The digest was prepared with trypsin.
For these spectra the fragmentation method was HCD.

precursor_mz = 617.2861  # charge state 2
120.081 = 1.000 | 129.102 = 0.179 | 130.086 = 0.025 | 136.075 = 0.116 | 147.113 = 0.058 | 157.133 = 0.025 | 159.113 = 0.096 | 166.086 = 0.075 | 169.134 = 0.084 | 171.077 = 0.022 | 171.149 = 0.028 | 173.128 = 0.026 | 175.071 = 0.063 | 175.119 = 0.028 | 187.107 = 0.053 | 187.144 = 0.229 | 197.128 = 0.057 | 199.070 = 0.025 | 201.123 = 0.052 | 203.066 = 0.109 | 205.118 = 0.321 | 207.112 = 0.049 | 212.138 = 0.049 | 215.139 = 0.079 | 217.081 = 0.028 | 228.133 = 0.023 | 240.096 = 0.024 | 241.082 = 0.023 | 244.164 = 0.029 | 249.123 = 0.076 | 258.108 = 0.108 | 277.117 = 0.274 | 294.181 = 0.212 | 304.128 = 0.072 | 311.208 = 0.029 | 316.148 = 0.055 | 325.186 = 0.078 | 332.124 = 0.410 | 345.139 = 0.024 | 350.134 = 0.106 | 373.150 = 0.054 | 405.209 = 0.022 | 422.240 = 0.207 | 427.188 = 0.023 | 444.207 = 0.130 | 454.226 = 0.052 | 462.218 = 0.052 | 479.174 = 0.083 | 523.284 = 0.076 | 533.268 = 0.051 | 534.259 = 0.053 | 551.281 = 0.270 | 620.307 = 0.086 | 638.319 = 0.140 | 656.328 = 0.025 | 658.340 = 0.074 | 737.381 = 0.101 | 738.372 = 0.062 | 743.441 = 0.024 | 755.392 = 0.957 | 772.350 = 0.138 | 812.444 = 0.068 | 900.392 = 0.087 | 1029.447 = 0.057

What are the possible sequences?
DSFEPPVQESV 99%

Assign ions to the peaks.
* 205.118 = y2 +SV
* 462.218 = y4 +QE
* 658.340 = y6 +PV
* 755.392 = y7 +P
* 203.066 = b2 +DS
* 350.134 = b3 +F
* 479.174 = b4 +E
* 772.350 = b7 +PPV
* 1029.447 = b9 +QE
* 187.107 = y2-H2O
* 316.148 = y3-H2O
* 444.207 = y4-H2O
* 737.381 = y7-H2O
* 738.372 = y7-NH3
* 332.124 = b3-H2O
* 175.071 = a2
* 169.134 = internal PV-CO
* 197.128 = internal PV
* 199.070 = internal ES-H2O
* 217.081 = internal ES
* 228.133 = internal VQ
* 240.096 = internal QE-H2O
* 249.123 = internal FE-CO
* 258.108 = internal QE
* 277.117 = internal FE
* 294.181 = internal PPV
* 325.186 = internal PVQ
* 345.139 = internal QES
* 422.240 = internal PPVQ
* 454.226 = internal PVQE
* 551.281 = internal PPVQE
* 120.081 = imm(F)

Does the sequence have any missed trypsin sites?
No missed sites.

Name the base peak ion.
m/z 120.081 represents imm(F), namely the immonium ion of phenylalanine.